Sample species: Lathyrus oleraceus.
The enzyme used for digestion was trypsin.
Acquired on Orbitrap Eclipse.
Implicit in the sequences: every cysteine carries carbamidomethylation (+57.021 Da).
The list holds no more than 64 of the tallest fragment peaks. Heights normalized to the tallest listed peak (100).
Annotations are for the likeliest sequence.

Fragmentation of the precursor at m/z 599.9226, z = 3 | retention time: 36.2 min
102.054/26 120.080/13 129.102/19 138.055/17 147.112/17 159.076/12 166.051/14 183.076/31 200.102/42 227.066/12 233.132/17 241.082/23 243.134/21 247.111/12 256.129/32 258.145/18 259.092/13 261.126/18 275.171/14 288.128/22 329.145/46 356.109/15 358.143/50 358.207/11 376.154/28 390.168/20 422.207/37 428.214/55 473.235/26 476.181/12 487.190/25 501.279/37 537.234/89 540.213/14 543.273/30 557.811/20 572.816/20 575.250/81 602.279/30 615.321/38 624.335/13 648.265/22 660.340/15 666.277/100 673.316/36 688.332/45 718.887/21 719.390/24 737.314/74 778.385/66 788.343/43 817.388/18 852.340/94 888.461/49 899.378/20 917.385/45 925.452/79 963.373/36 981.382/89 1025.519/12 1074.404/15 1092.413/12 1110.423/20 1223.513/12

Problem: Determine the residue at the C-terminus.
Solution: It is lysine (K).

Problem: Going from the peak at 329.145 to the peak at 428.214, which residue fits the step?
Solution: gap=99.069; residue=valine (V); residue mass=99.068

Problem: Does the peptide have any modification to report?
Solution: The answer is yes: oxidation on M5 and oxidation on M13.

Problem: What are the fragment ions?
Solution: 147.112 -> y1+ +K | 275.171 -> y2+ +Q | 422.207 -> y3+ +M(ox) | 537.234 -> y4+ +D | 666.277 -> y5+ +E | 737.314 -> y6+ +A | 852.340 -> y7+ +D | 981.382 -> y8+ +E | 1110.423 -> y9+ +E | 1223.513 -> y10+ +L | 200.102 -> b2+ +AQ | 329.145 -> b3+ +E | 428.214 -> b4+ +V | 575.250 -> b5+ +M(ox) | 688.332 -> b6+ +L | 129.102 -> y1-H2O+ | 258.145 -> y2-NH3+ | 358.207 -> y3-CH4SO+ | 473.235 -> y4-CH4SO+ | 602.279 -> y5-CH4SO+ | 648.265 -> y5-H2O+ | 673.316 -> y6-CH4SO+ | 788.343 -> y7-CH4SO+ | 917.385 -> y8-CH4SO+ | 963.373 -> y8-H2O+ | 1092.413 -> y9-H2O+ | 183.076 -> b2-NH3+ | 624.335 -> b6-CH4SO+ | 660.340 -> a6+ | 899.378 -> p++ | 233.132 -> int. M(ox)L-CO | 241.082 -> int. EE-H2O | 243.134 -> int. LE | 247.111 -> int. VM(ox) | 259.092 -> int. EE | 261.126 -> int. M(ox)L | 358.143 -> int. EVM(ox)-H2O | 376.154 -> int. EVM(ox) | 390.168 -> int. M(ox)LE | 102.054 -> E immonium

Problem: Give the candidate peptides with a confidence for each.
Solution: AQEVM(ox)LEEDAEDM(ox)QK
ID confidence: 99%
Other candidates: none found
Probably mixed in: SSVFYNPQTR [z=2] - 501.279 -> y4+ | 615.321 -> y5+ | 778.385 -> y6+ | 925.452 -> y7+